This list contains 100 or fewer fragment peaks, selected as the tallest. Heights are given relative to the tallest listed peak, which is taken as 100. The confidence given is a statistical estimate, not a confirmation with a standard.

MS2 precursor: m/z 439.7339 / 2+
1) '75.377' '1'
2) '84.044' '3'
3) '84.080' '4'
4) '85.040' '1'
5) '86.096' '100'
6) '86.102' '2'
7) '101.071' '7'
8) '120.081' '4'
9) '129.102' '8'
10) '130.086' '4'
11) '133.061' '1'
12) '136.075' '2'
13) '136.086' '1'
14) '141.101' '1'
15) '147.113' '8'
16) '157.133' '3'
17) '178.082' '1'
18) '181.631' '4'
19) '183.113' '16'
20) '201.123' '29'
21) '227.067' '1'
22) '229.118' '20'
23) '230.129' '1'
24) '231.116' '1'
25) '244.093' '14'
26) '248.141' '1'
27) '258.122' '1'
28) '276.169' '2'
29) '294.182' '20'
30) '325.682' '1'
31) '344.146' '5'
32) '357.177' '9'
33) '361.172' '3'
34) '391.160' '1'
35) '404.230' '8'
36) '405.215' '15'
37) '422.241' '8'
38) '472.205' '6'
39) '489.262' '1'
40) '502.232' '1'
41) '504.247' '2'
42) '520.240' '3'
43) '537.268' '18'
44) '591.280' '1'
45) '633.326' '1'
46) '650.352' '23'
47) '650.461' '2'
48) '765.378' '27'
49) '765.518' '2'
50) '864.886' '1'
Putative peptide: LDIDQFK
Probability correct: 99%
Next best: n/a
Error: -1.5 ppm; Explained intensity: 87%; Bonds covered: 6 of 6; Measured neutral mass: 877.453 Da
Ions assigned: 84.044 (imm. Q-NH3), 84.080 (imm. K-NH3), 86.096 (imm. L/I), 101.071 (imm. Q), 120.081 (imm. F), 129.102 (y(1)-H2O), 130.086 (y(1)-NH3), 147.113 (y(1)), 201.123 (a(2)), 229.118 (b(2)), 244.093 (int DQ), 276.169 (y(2)-H2O), 294.182 (y(2)), 325.682 (y(5)(2+)), 344.146 (int DID), 357.177 (int IDQ), 391.160 (int DQF), 404.230 (y(3)-H2O), 405.215 (y(3)-NH3), 422.241 (y(3)), 472.205 (int DIDQ), 504.247 (int IDQF), 520.240 (y(4)-NH3), 537.268 (y(4)), 633.326 (y(5)-NH3), 650.352 (y(5)), 765.378 (y(6))

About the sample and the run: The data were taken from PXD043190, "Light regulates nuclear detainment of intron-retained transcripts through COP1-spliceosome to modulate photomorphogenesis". Taxon: Arabidopsis thaliana. Experimental condition: genotype: DCS1 overexpression (YFP tag); treatment: immunoprecipitation bait DCS1 (YFP tag). Peptides were produced with trypsin as the protease. Spectra from Orbitrap Fusion, fragmentation method HCD.